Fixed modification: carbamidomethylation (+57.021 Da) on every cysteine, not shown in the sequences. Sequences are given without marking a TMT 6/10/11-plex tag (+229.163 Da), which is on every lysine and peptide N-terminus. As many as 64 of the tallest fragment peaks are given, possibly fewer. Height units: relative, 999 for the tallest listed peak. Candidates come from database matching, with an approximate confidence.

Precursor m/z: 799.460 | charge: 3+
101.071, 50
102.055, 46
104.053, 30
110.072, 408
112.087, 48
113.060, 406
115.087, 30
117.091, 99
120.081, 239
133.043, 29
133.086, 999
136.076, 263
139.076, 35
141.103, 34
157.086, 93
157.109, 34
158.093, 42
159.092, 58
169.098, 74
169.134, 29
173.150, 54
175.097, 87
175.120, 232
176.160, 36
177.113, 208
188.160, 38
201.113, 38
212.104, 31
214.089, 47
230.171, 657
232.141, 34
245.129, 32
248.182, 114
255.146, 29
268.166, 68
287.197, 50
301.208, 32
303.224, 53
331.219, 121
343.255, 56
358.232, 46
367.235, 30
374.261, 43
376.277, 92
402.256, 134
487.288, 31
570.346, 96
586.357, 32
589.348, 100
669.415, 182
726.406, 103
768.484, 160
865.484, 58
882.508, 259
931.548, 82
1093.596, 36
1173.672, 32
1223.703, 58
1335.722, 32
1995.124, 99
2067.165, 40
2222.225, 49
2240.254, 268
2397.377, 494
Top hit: TAPAVVYIEILDRHPFLGR
Reliability: confident, 99%
Mods: only the fixed ones | Chemical formula: C109[13C]4H179N28[15N]O28 | Intensity explained: 49% | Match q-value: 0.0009 | From protein: Serine protease HTRA2, mitochondrial (HTRA2, O43464) | Species: Homo sapiens | Neutral mass: 2395.358 Da | Stretches of unproven order: P3-A4, I8-E9, I10-D12, P15-L17
Explained peaks:
101.071, 50 ?
102.055, 46 immonium E
104.053, 30 ?
110.072, 408 immonium H
112.087, 48 immonium R-NH3
113.060, 406 ?
115.087, 30 ?
117.091, 99 ?
120.081, 239 immonium F
133.043, 29 ?
133.086, 999 ?
136.076, 263 immonium Y
139.076, 35 ?
141.103, 34 ?
157.086, 93 ?
157.109, 34 y1-H2O
158.093, 42 y1-NH3
159.092, 58 ?
169.098, 74 ?
169.134, 29 ?
173.150, 54 ?
175.097, 87 ?
175.120, 232 y1
176.160, 36 ?
177.113, 208 ?
188.160, 38 ?
201.113, 38 ?
212.104, 31 ?
214.089, 47 ?
230.171, 657 cleaved tag
232.141, 34 y2
245.129, 32 ?
248.182, 114 ?
255.146, 29 ?
268.166, 68 int PAV
287.197, 50 ?
301.208, 32 ?
303.224, 53 a1
331.219, 121 b1
343.255, 56 ?
358.232, 46 ?
367.235, 30 int PAVV
374.261, 43 a2
376.277, 92 ?
402.256, 134 b2
487.288, 31 ?
570.346, 96 b4
586.357, 32 ?
589.348, 100 y5
669.415, 182 b5
726.406, 103 y6
768.484, 160 b6
865.484, 58 y7-NH3
882.508, 259 y7
931.548, 82 b7
1093.596, 36 y9-NH3
1173.672, 32 b9
1223.703, 58 y10
1335.722, 32 y11-NH3
1995.124, 99 y17
2067.165, 40 ?
2222.225, 49 ?
2240.254, 268 ?
2397.377, 494 ?

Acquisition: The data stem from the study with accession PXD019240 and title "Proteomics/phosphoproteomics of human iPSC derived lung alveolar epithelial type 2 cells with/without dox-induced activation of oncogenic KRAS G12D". The sample was taken from Homo sapiens. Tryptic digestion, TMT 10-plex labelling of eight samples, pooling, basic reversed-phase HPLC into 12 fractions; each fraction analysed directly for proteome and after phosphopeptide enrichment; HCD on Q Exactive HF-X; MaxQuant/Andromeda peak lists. Conditions of this sample: strain: iPSC line with NKX2-1 GFP and SFTPC tdTomato reporters; material: iPSC-derived alveolar epithelial type 2 cells; genotype: doxycycline-inducible KRAS G12D in AAVS1; extract: whole proteome; tmt mix: doxycycline vs vehicle. Enzymatic digestion was performed using trypsin. MS/MS acquired on Q Exactive HF-X. Peaks come from MaxQuant's processed lists, in which most multiply charged fragments are given as 1+.